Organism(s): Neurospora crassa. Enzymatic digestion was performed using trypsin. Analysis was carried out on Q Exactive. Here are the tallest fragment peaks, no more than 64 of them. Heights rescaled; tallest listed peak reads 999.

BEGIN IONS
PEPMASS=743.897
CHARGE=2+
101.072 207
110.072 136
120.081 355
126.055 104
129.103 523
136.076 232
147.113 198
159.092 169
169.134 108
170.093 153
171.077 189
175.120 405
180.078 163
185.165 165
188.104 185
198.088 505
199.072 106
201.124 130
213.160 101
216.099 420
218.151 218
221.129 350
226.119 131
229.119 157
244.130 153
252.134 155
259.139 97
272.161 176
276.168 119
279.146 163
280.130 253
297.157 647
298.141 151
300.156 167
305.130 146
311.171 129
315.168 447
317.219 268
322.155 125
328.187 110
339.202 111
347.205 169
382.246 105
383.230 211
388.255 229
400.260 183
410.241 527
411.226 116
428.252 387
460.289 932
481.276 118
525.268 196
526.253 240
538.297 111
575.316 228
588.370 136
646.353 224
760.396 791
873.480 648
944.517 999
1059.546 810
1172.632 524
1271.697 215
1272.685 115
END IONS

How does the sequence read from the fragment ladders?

Precursor m/z 743.897 at 2+ works out to 1485.779 Da neutral mass.

With water plus a proton (19.018) as the starting point, the y ladder from the C-terminus reads:
y1 175.120: +156.102 = R
y2 276.168: +101.048 = T
y3 347.205: +71.037 = A
y4 460.289: +113.084 = L/I
y5 575.316: +115.027 = D
y6 646.353: +71.037 = A
y7 760.396: +114.043 = N
y8 873.480: +113.084 = L/I
y9 944.517: +71.037 = A
y10 1059.546: +115.029 = D
y11 1172.632: +113.086 = L/I
y12 1271.697: +99.065 = V
Gap from the last y ion to MH+: 215.09 = a gap that could be N + T, or Q + S

b ions: N-terminus first, starting mass one proton (1.007):
b2 216.099: +215.092 = a gap that could be N + T, or Q + S
b3 315.168: +99.069 = V
b4 428.252: +113.084 = L/I

Together the steps give [gap 215.092]VLDALNADLATR, with each open stretch written as its mass. L is written for L/I.

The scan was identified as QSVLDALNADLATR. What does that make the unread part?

215.092 Da is QS, whose residues add up to 215.091.
Total: 1485.779 Da calculated, 1485.779 Da from the precursor.

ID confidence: confident, 99%
Peak labels: 175.120 is y1+, 276.168 is y2+, 347.205 is y3+, 460.289 is y4+, 575.316 is y5+, 646.353 is y6+, 760.396 is y7+, 873.480 is y8+, 944.517 is y9+, 1059.546 is y10+, 1172.632 is y11+, 1271.697 is y12+, 216.099 is b2+, 315.168 is b3+, 428.252 is b4+, 259.139 is y2-NH3+, 198.088 is b2-H2O+, 199.072 is b2-NH3+, 297.157 is b3-H2O+, 298.141 is b3-NH3+, 410.241 is b4-H2O+, 411.226 is b4-NH3+, 525.268 is b5-H2O+, 526.253 is b5-NH3+, 101.072 is a1+, 188.104 is a2+, 400.260 is a4+, 185.165 is int VL-CO, 201.124 is int LD-CO, 213.160 is int VL, 229.119 is int LD, 300.156 is int LDA, 328.187 is int VLD